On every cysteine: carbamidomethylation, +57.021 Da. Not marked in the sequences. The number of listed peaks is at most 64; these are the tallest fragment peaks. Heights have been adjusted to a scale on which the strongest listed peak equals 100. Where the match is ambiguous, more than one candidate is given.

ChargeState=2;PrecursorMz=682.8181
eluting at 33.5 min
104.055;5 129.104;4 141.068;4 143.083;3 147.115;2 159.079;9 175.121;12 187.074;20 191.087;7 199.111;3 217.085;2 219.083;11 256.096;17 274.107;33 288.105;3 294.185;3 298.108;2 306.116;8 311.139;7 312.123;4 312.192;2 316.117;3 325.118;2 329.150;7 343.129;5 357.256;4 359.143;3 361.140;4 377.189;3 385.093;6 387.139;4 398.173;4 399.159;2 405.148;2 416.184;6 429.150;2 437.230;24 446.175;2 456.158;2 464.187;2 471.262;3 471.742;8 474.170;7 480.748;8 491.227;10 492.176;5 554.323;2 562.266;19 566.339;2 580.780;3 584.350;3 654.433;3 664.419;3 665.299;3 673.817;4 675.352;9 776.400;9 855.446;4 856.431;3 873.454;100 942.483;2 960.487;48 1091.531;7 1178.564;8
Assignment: GESMSPTLANSDR
Reliability: 99%
Modified residues: none | Molecular formula: C53H89N17O23S | Calculated monoisotopic mass: 1363.6038 Da | Error: +13.1 ppm | Intensity explained: 78% | Backbone bonds with an ion: 9 of 12 | Observed mass: 1363.622 Da | Order not fixed by the main ion series: G1-E2, N10-D12
Assignments: 104.06 (imm M) | 159.08 (a2+) | 175.12 (y1+) | 187.07 (b2+) | 191.09 (SM-CO internal) | 199.11 (PT internal) | 217.09 (ES internal) | 219.08 (SM internal) | 256.10 (b3-H2O+) | 274.11 (b3+) | 288.11 (SMS-H2O internal) | 306.12 (SMS internal) | 387.14 (b4-H2O+) | 405.15 (b4+) | 437.23 (y8++) | 471.74 (y9-H2O++) | 474.17 (b5-H2O+) | 480.75 (y9++) | 491.23 (y4+) | 562.27 (y5+) | 580.78 (y11-H2O++) | 673.82 (precursor-H2O++) | 675.35 (y6+) | 776.40 (y7+) | 855.45 (y8-H2O+) | 856.43 (y8-NH3+) | 873.45 (y8+) | 942.48 (y9-H2O+) | 960.49 (y9+) | 1091.53 (y10+) | 1178.56 (y11+)

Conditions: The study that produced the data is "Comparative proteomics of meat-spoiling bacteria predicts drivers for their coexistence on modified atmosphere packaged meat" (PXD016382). The sample: material: bacterial cells; medium: meat simulation medium; time: exponential growth phase. enzyme=trypsin. Acquisition details: instrument Q Exactive HF-X, fragmentation HCD.